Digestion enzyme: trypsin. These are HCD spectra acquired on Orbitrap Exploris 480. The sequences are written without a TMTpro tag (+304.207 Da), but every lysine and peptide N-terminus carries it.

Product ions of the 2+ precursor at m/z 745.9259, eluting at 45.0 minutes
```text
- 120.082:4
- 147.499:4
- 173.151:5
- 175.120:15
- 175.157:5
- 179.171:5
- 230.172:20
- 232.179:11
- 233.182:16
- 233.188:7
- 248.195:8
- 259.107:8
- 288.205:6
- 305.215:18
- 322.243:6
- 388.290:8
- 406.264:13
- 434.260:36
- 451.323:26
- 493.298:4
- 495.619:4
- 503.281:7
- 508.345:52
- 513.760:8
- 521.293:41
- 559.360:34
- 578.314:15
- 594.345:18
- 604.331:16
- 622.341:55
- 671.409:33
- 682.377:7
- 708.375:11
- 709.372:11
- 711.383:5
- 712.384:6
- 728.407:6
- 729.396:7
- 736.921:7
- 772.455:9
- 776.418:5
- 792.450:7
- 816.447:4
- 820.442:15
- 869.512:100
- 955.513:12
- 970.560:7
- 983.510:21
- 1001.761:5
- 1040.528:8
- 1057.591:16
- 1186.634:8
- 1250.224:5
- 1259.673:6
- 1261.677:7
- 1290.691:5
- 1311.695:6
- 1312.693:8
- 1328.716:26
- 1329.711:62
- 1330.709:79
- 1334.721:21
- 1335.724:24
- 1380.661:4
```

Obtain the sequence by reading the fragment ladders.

Precursor neutral mass is 1489.837 Da (m/z 745.9259, charge state 2+).

y ions in order from the C-terminus, measured from water plus a proton (19.018):
y1 451.323: +432.305 = K(+304.21)
y2 508.345: +57.022 = G
y3 671.409: +163.064 = Y
y4 772.455: +101.046 = T
y5 869.512: +97.057 = P
y6 970.560: +101.048 = T
y7 1057.591: +87.031 = S
From: last y ion; to: whole peptide (MH+); difference: 433.25 = E with the terminal +304.21

b ions: N-terminus first, starting mass one proton (1.007):
b1 434.260: +433.253 = E with the terminal +304.21
b2 521.293: +87.033 = S
b3 622.341: +101.048 = T
b5 820.442: +198.101 = a gap, perhaps P + T
b6 983.510: +163.068 = Y
b7 1040.528: +57.018 = G
Going from the last b ion to the whole peptide (MH+ minus water): 432.31 = K(+304.21)

Sequence matched: ESTPTYGK (theoretical mass 1489.827 Da).

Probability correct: 99%
What each peak is:
y1	451.323
y2	508.345
y3	671.409
y4	772.455
y5	869.512
y6	970.560
y7	1057.591
b1	434.260
b2	521.293
b3	622.341
b5	820.442
b6	983.510
b7	1040.528
b2-H2O	503.281
b3-H2O	604.331
a1	406.264
a2	493.298
a3	594.345
a5	792.450
a6	955.513
precursor-H2O 2+	736.921
whole tag	305.215